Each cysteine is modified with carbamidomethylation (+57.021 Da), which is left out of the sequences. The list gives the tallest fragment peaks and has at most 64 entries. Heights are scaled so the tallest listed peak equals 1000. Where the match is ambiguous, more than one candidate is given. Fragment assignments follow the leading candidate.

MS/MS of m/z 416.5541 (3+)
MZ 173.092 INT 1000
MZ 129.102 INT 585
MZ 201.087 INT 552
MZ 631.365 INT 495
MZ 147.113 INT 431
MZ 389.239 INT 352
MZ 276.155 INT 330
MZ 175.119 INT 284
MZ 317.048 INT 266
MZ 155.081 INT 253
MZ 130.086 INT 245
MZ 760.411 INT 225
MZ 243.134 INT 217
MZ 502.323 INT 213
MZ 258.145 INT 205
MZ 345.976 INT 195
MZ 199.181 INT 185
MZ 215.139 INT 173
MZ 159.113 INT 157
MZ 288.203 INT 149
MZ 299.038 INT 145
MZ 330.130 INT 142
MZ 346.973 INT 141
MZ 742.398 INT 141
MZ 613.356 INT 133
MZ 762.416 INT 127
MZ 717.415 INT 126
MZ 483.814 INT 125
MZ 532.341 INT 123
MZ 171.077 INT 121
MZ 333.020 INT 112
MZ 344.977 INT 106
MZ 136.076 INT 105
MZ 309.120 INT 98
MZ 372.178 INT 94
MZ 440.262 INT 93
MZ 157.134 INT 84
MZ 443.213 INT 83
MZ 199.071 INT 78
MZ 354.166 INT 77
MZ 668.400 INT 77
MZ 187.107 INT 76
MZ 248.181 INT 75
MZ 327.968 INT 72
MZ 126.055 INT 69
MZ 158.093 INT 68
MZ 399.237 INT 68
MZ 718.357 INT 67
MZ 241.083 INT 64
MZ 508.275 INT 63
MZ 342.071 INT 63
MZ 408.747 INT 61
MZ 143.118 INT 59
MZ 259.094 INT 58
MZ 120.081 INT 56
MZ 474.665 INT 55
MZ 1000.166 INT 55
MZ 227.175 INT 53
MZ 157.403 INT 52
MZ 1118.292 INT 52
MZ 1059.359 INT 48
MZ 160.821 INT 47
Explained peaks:
mz,ion
147.113,y_1
276.155,y_2
389.239,y_3
258.145,b_2
129.102,y_1-H2O
130.086,y_1-NH3
Match: KEETENKLEK
Match probability: 99%
Modified residues: none
Precursor mass error: -0.0 ppm
Taxon: Homo sapiens
Order taken from the database: K1-E2, E3-K7

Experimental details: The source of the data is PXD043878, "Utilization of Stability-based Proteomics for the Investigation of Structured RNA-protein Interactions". Organism(s): Homo sapiens. The peptides result from digestion with trypsin. The spectra come from Orbitrap Exploris 480, and fragmentation was by HCD.